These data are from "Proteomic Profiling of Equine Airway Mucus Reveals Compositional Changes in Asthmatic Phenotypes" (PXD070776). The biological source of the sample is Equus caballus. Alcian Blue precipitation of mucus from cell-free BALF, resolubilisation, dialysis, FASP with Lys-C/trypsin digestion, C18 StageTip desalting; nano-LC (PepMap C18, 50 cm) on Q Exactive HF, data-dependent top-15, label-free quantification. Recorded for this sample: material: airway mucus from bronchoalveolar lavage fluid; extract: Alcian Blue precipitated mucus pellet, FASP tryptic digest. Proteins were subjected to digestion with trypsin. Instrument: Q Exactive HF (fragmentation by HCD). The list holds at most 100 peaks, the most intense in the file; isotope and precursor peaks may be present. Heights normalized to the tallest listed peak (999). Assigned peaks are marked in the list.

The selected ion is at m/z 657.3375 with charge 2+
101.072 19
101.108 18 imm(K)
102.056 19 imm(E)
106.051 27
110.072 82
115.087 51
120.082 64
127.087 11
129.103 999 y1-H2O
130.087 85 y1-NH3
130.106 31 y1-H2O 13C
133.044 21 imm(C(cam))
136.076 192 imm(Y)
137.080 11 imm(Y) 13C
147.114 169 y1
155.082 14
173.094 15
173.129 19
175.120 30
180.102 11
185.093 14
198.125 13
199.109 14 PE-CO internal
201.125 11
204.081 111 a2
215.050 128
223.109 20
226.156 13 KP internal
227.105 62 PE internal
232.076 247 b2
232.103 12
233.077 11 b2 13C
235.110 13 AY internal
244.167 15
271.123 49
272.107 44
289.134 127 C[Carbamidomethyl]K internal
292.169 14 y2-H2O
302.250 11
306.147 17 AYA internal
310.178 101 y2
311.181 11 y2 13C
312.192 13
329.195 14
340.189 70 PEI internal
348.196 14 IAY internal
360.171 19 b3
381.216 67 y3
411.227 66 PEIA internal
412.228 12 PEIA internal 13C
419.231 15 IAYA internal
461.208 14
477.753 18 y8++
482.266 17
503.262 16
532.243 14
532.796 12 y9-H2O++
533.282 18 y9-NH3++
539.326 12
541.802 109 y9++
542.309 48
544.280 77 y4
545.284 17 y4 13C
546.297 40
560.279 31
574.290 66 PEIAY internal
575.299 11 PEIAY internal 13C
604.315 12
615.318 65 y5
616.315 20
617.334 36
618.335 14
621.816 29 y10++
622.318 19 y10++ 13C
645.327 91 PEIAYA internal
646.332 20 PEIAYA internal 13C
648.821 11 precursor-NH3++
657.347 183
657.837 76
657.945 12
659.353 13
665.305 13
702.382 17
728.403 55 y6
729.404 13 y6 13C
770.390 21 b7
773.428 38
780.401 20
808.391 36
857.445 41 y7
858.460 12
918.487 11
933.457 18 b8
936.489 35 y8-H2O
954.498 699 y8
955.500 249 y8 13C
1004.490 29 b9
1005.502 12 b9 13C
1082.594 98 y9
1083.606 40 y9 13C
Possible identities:
* AC[Carbamidomethyl]KPEIAYAYK (near certain)
Modifications: carbamidomethylation on C2 | Theoretical neutral mass: 1312.6486 Da | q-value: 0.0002 | Source protein: Complement C5 (C5, A0A9L0RMF3) | Location: 1552-1562 | Precursor neutral mass: 1312.660 Da